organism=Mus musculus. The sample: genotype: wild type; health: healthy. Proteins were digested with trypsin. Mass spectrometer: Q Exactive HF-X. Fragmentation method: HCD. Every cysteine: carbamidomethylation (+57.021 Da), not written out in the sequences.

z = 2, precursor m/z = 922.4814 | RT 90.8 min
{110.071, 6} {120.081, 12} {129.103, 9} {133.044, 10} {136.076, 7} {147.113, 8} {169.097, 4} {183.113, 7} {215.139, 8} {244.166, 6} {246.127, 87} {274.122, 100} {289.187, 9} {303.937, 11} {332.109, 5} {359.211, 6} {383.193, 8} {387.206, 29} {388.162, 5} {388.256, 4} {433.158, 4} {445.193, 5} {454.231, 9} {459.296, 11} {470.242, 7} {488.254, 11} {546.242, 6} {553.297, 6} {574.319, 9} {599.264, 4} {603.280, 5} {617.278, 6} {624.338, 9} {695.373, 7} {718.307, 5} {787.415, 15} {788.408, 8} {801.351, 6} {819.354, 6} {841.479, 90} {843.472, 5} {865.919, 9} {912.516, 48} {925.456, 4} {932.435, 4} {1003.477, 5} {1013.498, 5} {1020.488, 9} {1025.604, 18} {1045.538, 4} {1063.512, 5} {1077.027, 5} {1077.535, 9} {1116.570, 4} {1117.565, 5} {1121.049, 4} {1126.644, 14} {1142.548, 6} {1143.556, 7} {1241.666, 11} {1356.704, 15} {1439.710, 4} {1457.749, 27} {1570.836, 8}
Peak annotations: 129.103 [y1-H2O], 133.044 [a1], 147.113 [y1], 169.097 [internal AP], 215.139 [internal IT], 246.127 [a2], 274.122 [b2], 289.187 [y3], 332.109 [internal TDD], 359.211 [a3], 383.193 [internal PAVD], 387.206 [b3], 388.256 [y4], 433.158 [internal TDDT], 445.193 [internal ITDD], 454.231 [internal PAVDA], 459.296 [y5], 470.242 [b4-H2O], 488.254 [b4], 553.297 [internal PAVDAV], 574.319 [y6], 603.280 [b5], 718.307 [b6], 801.351 [b7-H2O], 819.354 [b7], 841.479 [y9], 912.516 [y10], 932.435 [b8], 1003.477 [b9], 1025.604 [y11], 1126.644 [y12], 1241.666 [y13], 1356.704 [y14], 1457.749 [y15], 1570.836 [y16]
Peptide matches:
* CIITDDTLAPAVDAVAAK (prob. 99%)
PTMs: only the fixed ones
Chemical formula: C79H134N20O28S
Mass error: +4.6 ppm
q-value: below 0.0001
Protein: Acyl-coenzyme A synthetase ACSM3, mitochondrial (Acsm3, Q3UNX5)
Protein positions: 164-181
Precursor neutral mass: 1842.948 Da
Order not fixed by the main ion series: C1-I2, P10-V12